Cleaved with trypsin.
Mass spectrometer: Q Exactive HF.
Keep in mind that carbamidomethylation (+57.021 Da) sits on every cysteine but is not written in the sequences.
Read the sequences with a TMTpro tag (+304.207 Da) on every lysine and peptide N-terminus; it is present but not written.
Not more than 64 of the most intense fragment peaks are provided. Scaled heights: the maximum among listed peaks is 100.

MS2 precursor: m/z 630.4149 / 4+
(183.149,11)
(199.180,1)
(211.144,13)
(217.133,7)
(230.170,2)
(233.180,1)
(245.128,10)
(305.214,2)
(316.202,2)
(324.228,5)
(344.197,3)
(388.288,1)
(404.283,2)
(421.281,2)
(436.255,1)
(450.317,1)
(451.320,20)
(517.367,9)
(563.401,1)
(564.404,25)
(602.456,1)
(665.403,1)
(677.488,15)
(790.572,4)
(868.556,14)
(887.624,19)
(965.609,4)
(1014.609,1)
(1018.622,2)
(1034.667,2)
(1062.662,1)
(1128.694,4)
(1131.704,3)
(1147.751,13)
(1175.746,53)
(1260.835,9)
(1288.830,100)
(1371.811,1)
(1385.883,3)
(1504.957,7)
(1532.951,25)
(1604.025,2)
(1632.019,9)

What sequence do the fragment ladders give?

Precursor (4+) at m/z 630.4149: neutral mass 2517.630 Da.

Reading the y ions from the C-terminus, with water plus a proton (19.018) as the start:
y1 451.320: +432.302 = K(+304.21)
y2 564.404: +113.084 = L/I
y3 677.488: +113.084 = L/I
y4 790.572: +113.084 = L/I
y5 887.624: +97.052 = P
The last y ion falls 1631.01 short of MH+, which corresponds to a gap, left open

For the b series, read from the N-terminus and start from a proton (1.007):
b1 436.255: +435.248 = M with the terminal +304.21
b2 868.556: +432.301 = K(+304.21)
b3 965.609: +97.053 = P
b4 1062.662: +97.053 = P
b5 1175.746: +113.084 = L/I
b6 1288.830: +113.084 = L/I
b7 1385.883: +97.053 = P
b8 1532.951: +147.068 = F
b9 1632.019: +99.068 = V

The matched peptide reads MKPPLIPFVPLILK and has a calculated mass of 2517.631 Da. Caveat: nothing in these steps tells L from I.

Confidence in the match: 99%
Identified fragments: 183.149 -> internal PL-CO; 211.144 -> internal PL; 217.133 -> internal PF-CO; 245.128 -> internal PF; 305.214 -> whole tag; 324.228 -> internal PLI; 344.197 -> internal PFV; 421.281 -> internal PPLI; 436.255 -> b1; 451.320 -> y1; 564.404 -> y2; 665.403 -> internal PPLIPF; 677.488 -> y3; 790.572 -> y4; 868.556 -> b2; 887.624 -> y5; 965.609 -> b3; 1034.667 -> b13 2+; 1062.662 -> b4; 1147.751 -> a5; 1175.746 -> b5; 1260.835 -> a6; 1288.830 -> b6; 1385.883 -> b7; 1504.957 -> a8; 1532.951 -> b8; 1604.025 -> a9; 1632.019 -> b9